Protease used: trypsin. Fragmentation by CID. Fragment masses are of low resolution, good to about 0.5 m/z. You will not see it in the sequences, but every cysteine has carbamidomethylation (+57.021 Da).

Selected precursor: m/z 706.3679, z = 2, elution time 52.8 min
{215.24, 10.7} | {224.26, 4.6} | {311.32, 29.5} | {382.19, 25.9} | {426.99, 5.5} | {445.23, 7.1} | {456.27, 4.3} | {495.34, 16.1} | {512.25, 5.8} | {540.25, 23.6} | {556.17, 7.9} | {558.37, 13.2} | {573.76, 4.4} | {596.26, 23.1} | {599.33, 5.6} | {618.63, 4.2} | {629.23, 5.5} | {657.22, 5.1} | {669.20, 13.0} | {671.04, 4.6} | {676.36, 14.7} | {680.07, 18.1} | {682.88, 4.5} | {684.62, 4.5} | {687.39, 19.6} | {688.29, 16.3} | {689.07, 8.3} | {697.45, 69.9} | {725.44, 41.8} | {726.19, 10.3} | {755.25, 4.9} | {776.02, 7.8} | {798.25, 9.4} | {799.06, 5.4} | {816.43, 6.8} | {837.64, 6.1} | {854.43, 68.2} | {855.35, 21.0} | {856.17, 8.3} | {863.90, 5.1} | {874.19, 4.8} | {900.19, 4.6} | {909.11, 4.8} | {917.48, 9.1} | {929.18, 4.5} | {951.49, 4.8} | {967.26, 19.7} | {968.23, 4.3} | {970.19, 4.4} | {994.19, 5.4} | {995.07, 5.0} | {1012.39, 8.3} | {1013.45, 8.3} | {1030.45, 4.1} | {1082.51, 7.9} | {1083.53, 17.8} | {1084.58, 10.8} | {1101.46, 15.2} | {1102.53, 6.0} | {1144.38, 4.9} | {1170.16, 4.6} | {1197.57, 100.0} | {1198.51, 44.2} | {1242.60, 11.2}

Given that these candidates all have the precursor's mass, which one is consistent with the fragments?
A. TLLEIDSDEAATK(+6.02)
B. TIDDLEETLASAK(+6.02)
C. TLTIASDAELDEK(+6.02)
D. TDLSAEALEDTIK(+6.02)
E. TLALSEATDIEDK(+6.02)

TIDDLEETLASAK(+6.02), option B.

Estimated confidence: near certain, 99%
Explained peaks: 215.24 (b2); 224.26 (y2); 311.32 (y3); 382.19 (y4); 445.23 (b4); 495.34 (y5); 540.25 (b5-H2O); 558.37 (b5); 596.26 (y6); 599.33 (y11²⁺); 669.20 (b6-H2O); 687.39 (b6); 697.45 (precursor-H2O²⁺); 725.44 (y7); 798.25 (b7-H2O); 799.06 (b7-H2O iso1); 816.43 (b7); 854.43 (y8); 855.35 (y8 iso1); 917.48 (b8); 1012.39 (b9-H2O); 1030.45 (b9); 1082.51 (y10); 1083.53 (b10-H2O); 1084.58 (b10-H2O iso1); 1101.46 (b10); 1102.53 (b10 iso1); 1197.57 (y11); 1198.51 (y11 iso1)